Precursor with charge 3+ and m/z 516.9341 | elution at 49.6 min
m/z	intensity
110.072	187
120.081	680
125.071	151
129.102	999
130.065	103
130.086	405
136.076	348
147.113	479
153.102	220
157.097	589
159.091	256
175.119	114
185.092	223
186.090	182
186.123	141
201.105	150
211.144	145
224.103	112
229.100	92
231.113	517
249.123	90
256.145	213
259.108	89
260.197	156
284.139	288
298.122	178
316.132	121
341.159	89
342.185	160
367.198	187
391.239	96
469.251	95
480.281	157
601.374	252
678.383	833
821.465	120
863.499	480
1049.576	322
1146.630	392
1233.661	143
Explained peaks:
y(1): 147.113
y(3): 367.198
y(4): 480.281
y(6): 678.383
y(8): 863.499
y(9): 1049.576
y(10): 1146.630
y(11): 1233.661
b(2): 185.092
b(3): 316.132
y(1)-H2O: 129.102
y(1)-NH3: 130.086
b(3)-H2O: 298.122
a(2): 157.097
GK internal: 186.123
PM-CO internal: 201.105
PM internal: 229.100
PW-CO internal: 256.145
PW internal: 284.139
PWG internal: 341.159
immonium Y: 136.076
immonium W: 159.091
Possible identities:
* SPMSPWGKPTLGYK (firm, 99%)
PTMs: none
Precursor error: -0.1 ppm
Intensity explained: 67%
Bonds covered: 9 of 13
Protein match: Large ribosomal subunit protein uL2 (rplB, A0A0B6AN09)
Protein's organism: Priestia megaterium
Precursor neutral mass: 1547.780 Da
Order not fixed by the main ion series: S1-P2, G7-K8, P9-T10, G12-Y13

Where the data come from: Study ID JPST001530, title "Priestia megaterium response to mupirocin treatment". Species sampled: Priestia megaterium NBRC 15308 = ATCC 14581. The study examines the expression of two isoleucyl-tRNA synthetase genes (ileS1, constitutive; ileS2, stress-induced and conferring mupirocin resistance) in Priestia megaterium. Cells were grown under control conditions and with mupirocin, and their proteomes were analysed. Protease used: trypsin. The measurements were made on Q Exactive.